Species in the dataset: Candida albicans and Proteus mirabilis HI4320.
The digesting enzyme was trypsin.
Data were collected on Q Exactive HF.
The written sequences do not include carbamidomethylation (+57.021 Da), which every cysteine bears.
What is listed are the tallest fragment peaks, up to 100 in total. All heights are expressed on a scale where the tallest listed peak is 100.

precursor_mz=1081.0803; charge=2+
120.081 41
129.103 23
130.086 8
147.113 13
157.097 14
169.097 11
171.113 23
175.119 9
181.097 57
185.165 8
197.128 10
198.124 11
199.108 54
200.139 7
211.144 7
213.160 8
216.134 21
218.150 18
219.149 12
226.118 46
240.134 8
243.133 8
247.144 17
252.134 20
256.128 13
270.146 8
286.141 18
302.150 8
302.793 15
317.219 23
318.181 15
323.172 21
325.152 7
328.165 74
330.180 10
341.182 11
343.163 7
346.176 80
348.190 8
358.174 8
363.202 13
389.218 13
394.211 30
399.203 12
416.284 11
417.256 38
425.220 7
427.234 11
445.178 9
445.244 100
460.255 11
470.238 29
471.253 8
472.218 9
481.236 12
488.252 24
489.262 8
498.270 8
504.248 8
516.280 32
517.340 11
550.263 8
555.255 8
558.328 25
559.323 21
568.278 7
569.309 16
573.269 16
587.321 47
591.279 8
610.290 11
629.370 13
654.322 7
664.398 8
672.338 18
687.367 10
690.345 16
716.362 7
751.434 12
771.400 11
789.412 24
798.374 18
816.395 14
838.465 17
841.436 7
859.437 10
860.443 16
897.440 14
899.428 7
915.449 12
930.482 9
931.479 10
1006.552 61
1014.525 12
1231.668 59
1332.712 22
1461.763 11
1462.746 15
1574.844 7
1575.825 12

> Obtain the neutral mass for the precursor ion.
With 1.00728 as the proton mass, (m/z − 1.00728) × 2 = 2160.146 Da.

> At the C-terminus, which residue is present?
K, lysine.

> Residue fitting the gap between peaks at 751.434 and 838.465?
The observed gap, 87.031, agrees with the residue mass of serine (S), 87.032.

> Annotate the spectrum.
y_1 (147.113), y_2 (218.150), y_3 (317.219), y_4 (416.284), y_5 (517.340), y_6 (664.398), y_7 (751.434), y_8 (838.465), y_10 (1006.552), y_12 (1231.668), y_13 (1332.712), y_14 (1461.763), y_15 (1574.844), b_3 (240.134), b_4 (341.182), b_5 (488.252), b_6 (587.321), b_9 (930.482), y_1-H2O (129.103), y_1-NH3 (130.086), y_2-H2O (200.139), b_4-H2O (323.172), b_5-H2O (470.238), b_6-H2O (569.309), a_5 (460.255), a_6 (559.323), int. APT-H2O (252.134), int. PAS (256.128), int. APT (270.146), int. PTF-H2O (328.165), int. TFV-H2O (330.180), int. PASS (343.163), int. PTF (346.176), int. TFV (348.190), int. PQPA (394.211), int. PTFV (445.244), int. PTFVI (558.328), int. PASSFT (591.279), int. PTFVIE (687.367), imm F (120.081), b_9 isotope (931.479)

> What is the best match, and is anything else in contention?
AAPTFVIETPQPASSFTVVAK [firm]